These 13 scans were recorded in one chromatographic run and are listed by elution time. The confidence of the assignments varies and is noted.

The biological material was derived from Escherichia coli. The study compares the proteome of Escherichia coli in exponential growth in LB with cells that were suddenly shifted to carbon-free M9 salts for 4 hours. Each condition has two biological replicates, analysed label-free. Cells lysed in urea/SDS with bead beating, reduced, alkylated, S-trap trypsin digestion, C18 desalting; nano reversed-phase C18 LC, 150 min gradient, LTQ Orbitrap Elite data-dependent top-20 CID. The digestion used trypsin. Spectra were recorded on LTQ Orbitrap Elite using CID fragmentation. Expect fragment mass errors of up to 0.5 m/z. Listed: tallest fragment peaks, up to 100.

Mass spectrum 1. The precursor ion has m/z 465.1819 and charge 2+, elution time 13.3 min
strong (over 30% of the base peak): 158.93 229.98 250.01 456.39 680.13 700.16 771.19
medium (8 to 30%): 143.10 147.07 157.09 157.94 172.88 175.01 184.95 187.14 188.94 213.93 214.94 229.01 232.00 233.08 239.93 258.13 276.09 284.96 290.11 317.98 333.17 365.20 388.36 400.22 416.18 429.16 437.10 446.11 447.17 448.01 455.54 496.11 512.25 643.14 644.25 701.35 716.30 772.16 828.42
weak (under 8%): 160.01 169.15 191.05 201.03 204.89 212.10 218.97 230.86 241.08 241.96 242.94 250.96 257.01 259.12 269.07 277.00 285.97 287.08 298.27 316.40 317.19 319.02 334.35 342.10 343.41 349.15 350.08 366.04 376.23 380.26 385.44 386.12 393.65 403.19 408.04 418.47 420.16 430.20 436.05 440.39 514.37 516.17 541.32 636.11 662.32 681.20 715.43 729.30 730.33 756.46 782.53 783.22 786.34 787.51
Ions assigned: y1 at 147.07 | y2 at 250.01 | y3 at 365.20 | y5 at 643.14 | y6 at 700.16 | y7 at 771.19 | b2 at 158.93 | b3 at 229.98 | b4 at 287.08 | b7 at 680.13 | b8 at 783.22 | y2-18 at 232.00 | b3-18 at 212.10 | b4-18 at 269.07 | precursor-18^2 at 456.39 | b7 M+1 at 681.20 | y6 M+1 at 701.35 | y7 M+1 at 772.16
Proposed peptide: TGAGMM[Oxidation]DCK, weak, 60%; or TGAGM[Oxidation]MDCK, very weak, 35%
Protein match: Elongation factor Ts (tsf, P0A6P3) | Taxon: Escherichia coli

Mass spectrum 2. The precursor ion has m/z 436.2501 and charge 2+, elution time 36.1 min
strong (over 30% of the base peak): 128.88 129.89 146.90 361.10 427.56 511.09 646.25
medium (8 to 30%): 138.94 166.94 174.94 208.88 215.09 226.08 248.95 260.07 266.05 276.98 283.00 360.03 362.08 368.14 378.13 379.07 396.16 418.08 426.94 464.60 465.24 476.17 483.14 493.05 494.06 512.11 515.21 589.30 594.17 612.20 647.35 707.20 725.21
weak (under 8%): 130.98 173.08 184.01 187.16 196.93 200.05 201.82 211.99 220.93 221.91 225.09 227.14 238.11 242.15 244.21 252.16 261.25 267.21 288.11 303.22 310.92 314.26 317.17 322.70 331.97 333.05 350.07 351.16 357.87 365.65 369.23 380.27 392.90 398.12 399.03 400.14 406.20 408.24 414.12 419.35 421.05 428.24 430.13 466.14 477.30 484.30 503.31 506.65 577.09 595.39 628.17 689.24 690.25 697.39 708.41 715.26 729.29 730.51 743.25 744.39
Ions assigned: y1 at 146.90 | y2 at 260.07 | y3 at 361.10 | y4 at 476.17 | y5 at 589.30 | y6 at 646.25 | y7 at 743.25 | b2 at 226.08 | b3 at 283.00 | b4 at 396.16 | b5 at 511.09 | b6 at 612.20 | b7 at 725.21 | b2-17 at 208.88 | b3-17 at 266.05 | b4-18 at 378.13 | b5-18 at 493.05 | b6-18 at 594.17 | b7-18 at 707.20 | a4 at 368.14 | a5 at 483.14 | precursor-18^2 at 427.56 | y3 M+1 at 362.08 | y4 M+1 at 477.30 | b5 M+1 at 512.11
Proposed peptide: KN[Ammonia-loss]GIDTLK, moderate, 65%

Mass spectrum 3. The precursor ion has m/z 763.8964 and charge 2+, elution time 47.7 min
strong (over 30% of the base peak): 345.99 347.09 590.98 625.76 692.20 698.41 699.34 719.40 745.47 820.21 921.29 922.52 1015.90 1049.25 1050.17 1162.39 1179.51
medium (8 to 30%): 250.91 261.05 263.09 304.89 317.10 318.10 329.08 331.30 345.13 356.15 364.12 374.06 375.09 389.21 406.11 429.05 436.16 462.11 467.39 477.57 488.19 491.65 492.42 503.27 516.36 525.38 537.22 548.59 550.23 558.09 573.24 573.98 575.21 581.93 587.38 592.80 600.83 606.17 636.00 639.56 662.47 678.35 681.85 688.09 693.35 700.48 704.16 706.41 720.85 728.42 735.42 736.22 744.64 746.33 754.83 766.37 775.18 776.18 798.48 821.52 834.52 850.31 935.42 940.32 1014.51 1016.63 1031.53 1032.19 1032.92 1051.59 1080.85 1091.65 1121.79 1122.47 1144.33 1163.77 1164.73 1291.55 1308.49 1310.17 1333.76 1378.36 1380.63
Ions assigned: y4 at 462.11 | y5 at 590.98 | y6 at 692.20 | y7 at 820.21 | y8 at 921.29 | y9 at 1049.25 | y10 at 1162.39 | b2 at 250.91 | b3 at 364.12 | b6 at 706.41 | b7 at 834.52 | b8 at 935.42 | b10 at 1179.51 | b11 at 1308.49 | y3-18 at 329.08 | b3-18 at 345.99 | b11-17 at 1291.55 | y6 M+1 at 693.35 | y9 M+1 at 1050.17
Proposed peptide: YSIIQTKTEDEAK as its M+1 isotope, very strong, 99%
Protein match: Periplasmic chaperone PpiD (ppiD, P0ADY1) | Taxon: Escherichia coli

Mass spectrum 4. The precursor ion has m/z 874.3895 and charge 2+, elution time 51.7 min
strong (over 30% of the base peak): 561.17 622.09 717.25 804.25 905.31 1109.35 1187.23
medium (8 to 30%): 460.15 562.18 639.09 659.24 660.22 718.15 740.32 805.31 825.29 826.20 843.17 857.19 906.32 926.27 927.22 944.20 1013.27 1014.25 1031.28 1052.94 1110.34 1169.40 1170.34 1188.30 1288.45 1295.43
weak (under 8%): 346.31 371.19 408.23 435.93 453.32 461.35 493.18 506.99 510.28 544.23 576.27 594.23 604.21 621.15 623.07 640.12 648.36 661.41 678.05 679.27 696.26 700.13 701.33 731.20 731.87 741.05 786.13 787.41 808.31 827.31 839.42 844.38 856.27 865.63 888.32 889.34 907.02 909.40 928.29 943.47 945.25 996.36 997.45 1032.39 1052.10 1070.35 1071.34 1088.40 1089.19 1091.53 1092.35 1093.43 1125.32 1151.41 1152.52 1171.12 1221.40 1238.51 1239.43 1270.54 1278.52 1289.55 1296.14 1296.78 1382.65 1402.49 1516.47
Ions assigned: y4 at 460.15 | y5 at 561.17 | y6 at 660.22 | y7 at 717.25 | y8 at 804.25 | y9 at 905.31 | y11 at 1109.35 | y12 at 1238.51 | y13 at 1295.43 | y14 at 1382.65 | y15^2 at 740.32 | b7 at 639.09 | b8 at 696.26 | b9 at 843.17 | b10 at 944.20 | b11 at 1031.28 | b12 at 1088.40 | b13 at 1187.23 | b14 at 1288.45 | b15 at 1402.49 | b16 at 1516.47 | y7-17 at 700.13 | y9-17 at 888.32 | y11-17 at 1092.35 | y12-17 at 1221.40 | y13-17 at 1278.52 | b5-17 at 435.93 | b6-17 at 493.18 | b7-18 at 621.15 | b7-17 at 622.09 | b8-18 at 678.05 | b9-18 at 825.29 | b9-17 at 826.20 | b10-18 at 926.27 | b10-17 at 927.22 | b11-18 at 1013.27 | b12-18 at 1070.35 | b13-18 at 1169.40 | b13-17 at 1170.34 | y5 M+1 at 562.18 | b7-17 M+1 at 623.07 | b7 M+1 at 640.12 | y6 M+1 at 661.41 | y7 M+1 at 718.15 | y8 M+1 at 805.31 | b9-17 M+1 at 827.31 | y9-17 M+1 at 889.34 | y9 M+1 at 906.32 | b10-17 M+1 at 928.29 | b10 M+1 at 945.25 | b11 M+1 at 1032.39 | y11-17 M+1 at 1093.43 | y11 M+1 at 1110.34 | b13 M+1 at 1188.30 | y12 M+1 at 1239.43 | b14 M+1 at 1289.55
Proposed peptide: NGN[Ammonia-loss]PSGEGFTSGVTNNGR, weak, 55%; or N[Ammonia-loss]GNPSGEGFTSGVTNNGR, very weak, 15%

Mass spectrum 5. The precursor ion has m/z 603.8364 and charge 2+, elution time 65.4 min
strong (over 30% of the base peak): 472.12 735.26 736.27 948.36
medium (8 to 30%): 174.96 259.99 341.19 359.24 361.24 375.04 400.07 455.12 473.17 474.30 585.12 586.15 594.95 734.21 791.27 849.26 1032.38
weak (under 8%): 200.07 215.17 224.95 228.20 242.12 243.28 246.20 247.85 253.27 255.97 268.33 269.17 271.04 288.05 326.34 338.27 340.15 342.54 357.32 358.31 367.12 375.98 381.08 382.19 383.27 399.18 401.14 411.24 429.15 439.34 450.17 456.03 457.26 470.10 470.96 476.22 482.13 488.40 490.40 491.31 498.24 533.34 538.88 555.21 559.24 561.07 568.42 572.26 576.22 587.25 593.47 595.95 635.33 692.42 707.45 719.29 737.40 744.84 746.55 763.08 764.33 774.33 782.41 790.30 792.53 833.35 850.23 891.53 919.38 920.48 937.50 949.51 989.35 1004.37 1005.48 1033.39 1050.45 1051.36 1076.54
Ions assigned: y1 at 174.96 | y2 at 288.05 | y5 at 572.26 | y6 at 735.26 | y9 at 1050.45 | b4 at 472.12 | b7 at 791.27 | b9 at 1032.38 | y2-17 at 271.04 | y5-17 at 555.21 | b3-17 at 340.15 | b4-17 at 455.12 | b7-17 at 774.33 | a2 at 242.12 | precursor-18^2 at 594.95 | b4-17 M+1 at 456.03 | b4 M+1 at 473.17 | y6 M+1 at 736.27 | y9 M+1 at 1051.36
Proposed peptide: RLSDYGVQLR, very strong, 99%
Protein match: Small ribosomal subunit protein uS4 (rpsD, P0A7W0) | Taxon: Escherichia coli

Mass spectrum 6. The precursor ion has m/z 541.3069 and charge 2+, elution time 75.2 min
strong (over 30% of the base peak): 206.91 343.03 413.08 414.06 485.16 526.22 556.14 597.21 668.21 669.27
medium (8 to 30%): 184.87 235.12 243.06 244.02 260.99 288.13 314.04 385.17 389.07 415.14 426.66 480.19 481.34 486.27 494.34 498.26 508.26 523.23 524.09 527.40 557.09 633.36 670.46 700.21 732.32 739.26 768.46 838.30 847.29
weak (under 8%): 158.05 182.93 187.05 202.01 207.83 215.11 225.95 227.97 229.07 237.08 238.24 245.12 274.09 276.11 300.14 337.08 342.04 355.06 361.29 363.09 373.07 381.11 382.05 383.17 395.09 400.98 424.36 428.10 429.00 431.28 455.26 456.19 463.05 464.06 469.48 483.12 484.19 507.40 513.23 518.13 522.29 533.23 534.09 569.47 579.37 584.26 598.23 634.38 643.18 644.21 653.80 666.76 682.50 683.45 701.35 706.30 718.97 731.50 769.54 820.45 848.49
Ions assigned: y3 at 343.03 | y4 at 414.06 | y5 at 485.16 | y5^2 at 243.06 | y6 at 556.14 | y7 at 669.27 | b2 at 184.87 | b3 at 314.04 | b4 at 413.08 | b5 at 526.22 | b6 at 597.21 | b7 at 668.21 | b8 at 739.26 | y2-18 at 227.97 | b4-18 at 395.09 | b5-18 at 508.26 | a4 or y8^2 at 385.17 | y4 M+1 at 415.14 | y5 M+1 at 486.27 | b5 M+1 at 527.40 | y6 M+1 at 557.09 | b6 M+1 at 598.23 | y7 M+1 at 670.46
Proposed peptide: LAEVLAAAN[Ammonia-loss]AR, moderate, 65%

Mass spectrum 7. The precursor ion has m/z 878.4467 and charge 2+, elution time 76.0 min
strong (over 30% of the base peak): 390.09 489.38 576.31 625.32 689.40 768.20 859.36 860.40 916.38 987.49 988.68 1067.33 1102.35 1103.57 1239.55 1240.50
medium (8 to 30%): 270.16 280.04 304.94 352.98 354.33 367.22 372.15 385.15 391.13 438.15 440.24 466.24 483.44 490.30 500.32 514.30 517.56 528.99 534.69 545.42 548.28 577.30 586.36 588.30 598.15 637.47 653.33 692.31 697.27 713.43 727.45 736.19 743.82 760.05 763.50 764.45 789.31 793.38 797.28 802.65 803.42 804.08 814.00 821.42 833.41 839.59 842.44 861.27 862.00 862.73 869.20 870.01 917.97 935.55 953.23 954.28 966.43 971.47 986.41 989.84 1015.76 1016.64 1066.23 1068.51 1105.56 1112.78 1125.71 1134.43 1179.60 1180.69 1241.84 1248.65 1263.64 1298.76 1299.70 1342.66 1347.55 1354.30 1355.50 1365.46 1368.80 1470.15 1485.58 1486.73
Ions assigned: y3 at 390.09 | y4 at 489.38 | y5 at 576.31 | y6 at 689.40 | y7 at 802.65 | y10 at 1103.57 | y12 at 1355.50 | b3 at 270.16 | b6 at 653.33 | b7 at 768.20 | b10 at 1067.33 | y3-18 at 372.15 | b8-18 at 821.42 | a6 or b12-18^2 at 625.32 | y3 M+1 at 391.13 | y4 M+1 at 490.30 | y5 M+1 at 577.30 | b10 M+1 at 1068.51
Proposed peptide: AVVMDHDAN[Deamidated]IISVSQR, weak, 55%; or AVVMDHDANIISVSQR as its M+1 isotope, very weak, 25%; or AVVMDHDANIISVSQ[Deamidated]R, very weak, 5%
Protein match: Glycerol kinase (glpK, P0A6F4) | Taxon: Escherichia coli

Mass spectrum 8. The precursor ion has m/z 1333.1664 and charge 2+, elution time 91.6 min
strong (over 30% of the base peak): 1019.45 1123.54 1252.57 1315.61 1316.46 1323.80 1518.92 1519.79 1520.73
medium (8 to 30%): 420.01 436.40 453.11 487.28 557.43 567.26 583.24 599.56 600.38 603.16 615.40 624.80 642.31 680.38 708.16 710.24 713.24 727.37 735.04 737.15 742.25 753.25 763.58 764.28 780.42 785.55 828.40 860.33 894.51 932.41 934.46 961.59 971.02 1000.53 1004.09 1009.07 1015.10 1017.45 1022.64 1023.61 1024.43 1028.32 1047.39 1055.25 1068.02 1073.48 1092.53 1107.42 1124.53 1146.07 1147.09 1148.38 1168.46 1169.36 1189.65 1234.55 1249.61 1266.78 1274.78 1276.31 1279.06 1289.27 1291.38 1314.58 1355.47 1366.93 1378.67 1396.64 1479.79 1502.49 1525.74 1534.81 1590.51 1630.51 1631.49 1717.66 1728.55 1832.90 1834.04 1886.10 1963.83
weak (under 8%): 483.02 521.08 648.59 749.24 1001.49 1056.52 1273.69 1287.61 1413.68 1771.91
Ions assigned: y6 at 780.42 | y7 at 894.51 | y8 at 1022.64 | y9 at 1123.54 | y10 at 1252.57 | y13 at 1519.79 | y16 at 1832.90 | y20^2 at 1146.07 | b14 at 1413.68 | b17 at 1771.91 | b10-18 at 1000.53 | b14-17 at 1396.64 | b15-17 at 1525.74 | y8 M+1 at 1023.61 | y9 M+1 at 1124.53 | y13 M+1 at 1520.73
Proposed peptide: SVSTLESENAQPVAQ[Deamidated]TQNSELIYR, moderate, 80%; or SVSTLESENAQPVAQTQ[Deamidated]NSELIYR, very weak, 5%
Protein match: Xanthine permease XanP (xanP, P0AGN1) | Taxon: Escherichia coli

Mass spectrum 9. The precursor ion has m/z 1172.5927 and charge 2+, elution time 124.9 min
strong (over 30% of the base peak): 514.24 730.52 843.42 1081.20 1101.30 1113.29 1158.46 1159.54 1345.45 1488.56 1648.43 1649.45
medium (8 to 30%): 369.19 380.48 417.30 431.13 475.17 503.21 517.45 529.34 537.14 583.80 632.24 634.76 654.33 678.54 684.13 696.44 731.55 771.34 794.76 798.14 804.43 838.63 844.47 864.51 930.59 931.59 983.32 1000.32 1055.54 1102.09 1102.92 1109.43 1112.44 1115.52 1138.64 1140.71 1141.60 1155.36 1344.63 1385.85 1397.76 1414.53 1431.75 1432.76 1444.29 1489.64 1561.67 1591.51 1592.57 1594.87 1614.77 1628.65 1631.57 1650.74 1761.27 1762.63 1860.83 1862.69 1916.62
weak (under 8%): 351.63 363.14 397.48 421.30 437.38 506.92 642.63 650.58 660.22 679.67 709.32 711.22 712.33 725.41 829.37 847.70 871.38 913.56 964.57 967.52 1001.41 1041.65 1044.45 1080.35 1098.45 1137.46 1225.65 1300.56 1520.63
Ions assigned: y5 at 514.24 | y7 at 730.52 | y8 at 843.42 | y9 at 930.59 | y10 at 1044.45 | y11 at 1101.30 | y12 at 1158.46 | y13 at 1344.63 | y14 at 1431.75 | y15 at 1488.56 | y16 at 1591.51 | y17 at 1648.43 | y19 at 1862.69 | y22^2 at 1080.35 | b4 at 369.19 | b7 at 696.44 | b10 at 913.56 | b11 at 1000.32 | b14 at 1300.56 | b15 at 1414.53 | b17 at 1614.77 | y17-17 at 1631.57 | b7-18 at 678.54 | b13-18 at 1225.65 | a8 at 725.41 | b7-18 M+1 at 679.67 | y7 M+1 at 731.55 | y8 M+1 at 844.47 | b11 M+1 at 1001.41 | y12 M+1 at 1159.54 | y14 M+1 at 1432.76 | y15 M+1 at 1489.64 | y16 M+1 at 1592.57
Proposed peptide: LAPSLTLGCGSWGGNSISENVGPK, very strong, 99%
Protein match: Bifunctional aldehyde-alcohol dehydrogenase AdhE (adhE, P0A9Q8) | Taxon: Escherichia coli

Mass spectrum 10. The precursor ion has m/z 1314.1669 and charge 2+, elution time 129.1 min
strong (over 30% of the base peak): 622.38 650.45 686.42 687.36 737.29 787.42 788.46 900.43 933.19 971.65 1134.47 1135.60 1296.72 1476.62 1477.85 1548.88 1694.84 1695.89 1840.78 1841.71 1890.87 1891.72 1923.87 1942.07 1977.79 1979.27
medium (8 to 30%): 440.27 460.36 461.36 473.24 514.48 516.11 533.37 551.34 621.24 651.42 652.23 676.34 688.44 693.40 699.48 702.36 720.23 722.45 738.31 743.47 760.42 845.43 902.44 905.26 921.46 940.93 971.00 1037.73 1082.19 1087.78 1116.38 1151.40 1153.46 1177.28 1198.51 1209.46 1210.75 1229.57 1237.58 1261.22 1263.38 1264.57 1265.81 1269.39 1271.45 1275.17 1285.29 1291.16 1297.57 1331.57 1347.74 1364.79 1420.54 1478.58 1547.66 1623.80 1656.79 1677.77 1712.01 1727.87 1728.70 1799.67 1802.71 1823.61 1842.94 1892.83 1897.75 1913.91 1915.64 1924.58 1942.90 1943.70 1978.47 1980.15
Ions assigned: y4 at 460.36 | y6 at 686.42 | y7 at 787.42 | y8 at 900.43 | y10 at 1134.47 | y11 at 1263.38 | y14 at 1476.62 | y15 at 1547.66 | y16 at 1694.84 | y18 at 1890.87 | y19 at 1977.79 | b5 at 551.34 | b6 at 650.45 | b7 at 737.29 | b9 at 933.19 | b11 at 1151.40 | b14 at 1364.79 | b16 at 1656.79 | b17 at 1727.87 | b18 at 1840.78 | b19 at 1942.07 | y16-17 at 1677.77 | b7-17 at 720.23 | b19-18 at 1923.87 | a9 at 905.26 | y9 or b19^2 at 971.65 | b6 M+1 at 651.42 | y6 M+1 at 687.36 | b7 M+1 at 738.31 | y7 M+1 at 788.46 | y11 M+1 at 1264.57 | y16 M+1 at 1695.89 | b17 M+1 at 1728.70 | b19 M+1 at 1942.90
Proposed peptide: [Delta:H(2)C(2)]-NHDTGVSPVFAGGVEYAITPEIATR, weak, 60%

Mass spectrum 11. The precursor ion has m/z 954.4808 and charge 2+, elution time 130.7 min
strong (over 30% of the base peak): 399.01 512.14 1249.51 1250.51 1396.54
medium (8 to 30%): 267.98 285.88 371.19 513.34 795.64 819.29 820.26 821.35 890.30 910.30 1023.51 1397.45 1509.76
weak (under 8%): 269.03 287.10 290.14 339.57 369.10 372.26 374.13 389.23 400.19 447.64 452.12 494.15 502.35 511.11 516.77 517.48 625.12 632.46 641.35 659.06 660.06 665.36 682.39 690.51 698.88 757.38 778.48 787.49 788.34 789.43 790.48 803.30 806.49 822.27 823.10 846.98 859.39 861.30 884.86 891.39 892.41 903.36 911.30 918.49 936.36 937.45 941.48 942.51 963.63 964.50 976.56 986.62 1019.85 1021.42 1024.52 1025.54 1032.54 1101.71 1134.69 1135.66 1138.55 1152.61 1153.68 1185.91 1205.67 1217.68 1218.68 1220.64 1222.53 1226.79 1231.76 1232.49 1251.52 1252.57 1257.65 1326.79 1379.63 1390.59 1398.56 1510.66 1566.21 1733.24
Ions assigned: y2 at 290.14 | y3 at 389.23 | y6 at 795.64 | y7 at 910.30 | y8 at 1023.51 | y10 at 1249.51 | y11 at 1396.54 | y12 at 1509.76 | b2 at 285.88 | b3 at 399.01 | b4 at 512.14 | y10-17 at 1232.49 | y11-17 at 1379.63 | b2-18 at 267.98 | b4-18 at 494.15 | b5-18 at 641.35 | a3 or y3-18 at 371.19 | b3 M+1 at 400.19 | b4 M+1 at 513.34 | y7 M+1 at 911.30 | y8 M+1 at 1024.52 | y10 M+1 at 1250.51 | y11 M+1 at 1397.45 | y12 M+1 at 1510.66
Proposed peptide: [Formyl]-EQIIFPEIDYDKVDR, strong, 90%
Protein match: Large ribosomal subunit protein uL5 (rplE, P62401) | Taxon: Escherichia coli

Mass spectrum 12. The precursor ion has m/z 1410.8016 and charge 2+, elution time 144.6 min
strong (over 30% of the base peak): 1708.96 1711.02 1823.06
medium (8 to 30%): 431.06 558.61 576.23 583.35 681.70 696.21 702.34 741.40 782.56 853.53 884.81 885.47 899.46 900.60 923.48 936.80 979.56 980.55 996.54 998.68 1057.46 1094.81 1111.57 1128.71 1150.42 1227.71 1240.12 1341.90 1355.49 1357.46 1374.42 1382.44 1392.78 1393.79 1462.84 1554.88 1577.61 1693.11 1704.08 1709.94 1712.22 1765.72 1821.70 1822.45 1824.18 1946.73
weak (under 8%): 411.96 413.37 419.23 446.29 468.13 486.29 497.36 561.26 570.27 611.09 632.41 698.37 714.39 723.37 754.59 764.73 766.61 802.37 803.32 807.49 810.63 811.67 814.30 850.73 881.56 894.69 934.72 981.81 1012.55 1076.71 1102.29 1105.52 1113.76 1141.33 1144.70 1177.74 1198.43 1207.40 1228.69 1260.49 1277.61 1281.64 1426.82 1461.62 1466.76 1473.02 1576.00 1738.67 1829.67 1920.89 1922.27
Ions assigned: y7 at 702.34 | y13 at 1228.69 | y18 at 1709.94 | y19 at 1823.06 | b8 at 899.46 | b9 at 998.68 | b10 at 1111.57 | b19 at 1920.89 | b8-18 at 881.56 | b9-18 at 980.55 | b14-17 at 1462.84 | b15-17 at 1576.00 | y18 M+1 at 1711.02 | y19 M+1 at 1824.18
Proposed peptide: VWLGENVTVLPGTIIGN[Deamidated]GVVVGANSVVR, weak, 45%; or VWLGENVTVLPGTIIGNGVVVGANSVVR as its M+1 isotope, weak, 40%
Protein match: Putative lipopolysaccharide biosynthesis O-acetyl transferase WbbJ (wbbJ, P37750) | Taxon: Escherichia coli

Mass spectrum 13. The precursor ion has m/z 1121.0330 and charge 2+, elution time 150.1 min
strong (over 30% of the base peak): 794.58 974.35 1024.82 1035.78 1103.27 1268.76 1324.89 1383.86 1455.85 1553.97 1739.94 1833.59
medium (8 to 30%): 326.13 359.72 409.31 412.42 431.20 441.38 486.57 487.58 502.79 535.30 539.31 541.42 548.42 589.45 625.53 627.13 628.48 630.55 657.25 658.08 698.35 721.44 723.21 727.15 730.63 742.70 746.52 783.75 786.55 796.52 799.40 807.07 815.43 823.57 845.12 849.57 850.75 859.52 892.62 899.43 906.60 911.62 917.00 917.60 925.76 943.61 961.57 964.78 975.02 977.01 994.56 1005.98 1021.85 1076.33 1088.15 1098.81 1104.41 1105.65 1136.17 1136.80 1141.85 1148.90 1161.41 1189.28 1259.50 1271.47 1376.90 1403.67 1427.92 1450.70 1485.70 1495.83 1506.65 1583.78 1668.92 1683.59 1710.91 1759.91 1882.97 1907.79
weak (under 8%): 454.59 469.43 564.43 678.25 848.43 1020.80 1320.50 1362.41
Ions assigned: y6 at 721.44 | y7 at 849.57 | y8 at 964.78 | y9 at 1035.78 | y10 at 1136.80 | y12 at 1324.89 | y13 at 1455.85 | y14 at 1583.78 | b4 at 431.20 | b7 at 786.55 | b8 at 917.60 | b9 at 974.35 | b10 at 1105.65 | b17 at 1882.97 | y4-18 at 469.43 | y5-17 at 541.42 | a6 at 630.55 | y7 M+1 at 850.75
Proposed peptide: YN[Ammonia-loss]GILNQMGMTADQYAQALR, weak, 50%; or YNGILN[Ammonia-loss]QMGMTADQYAQALR, very weak, 20%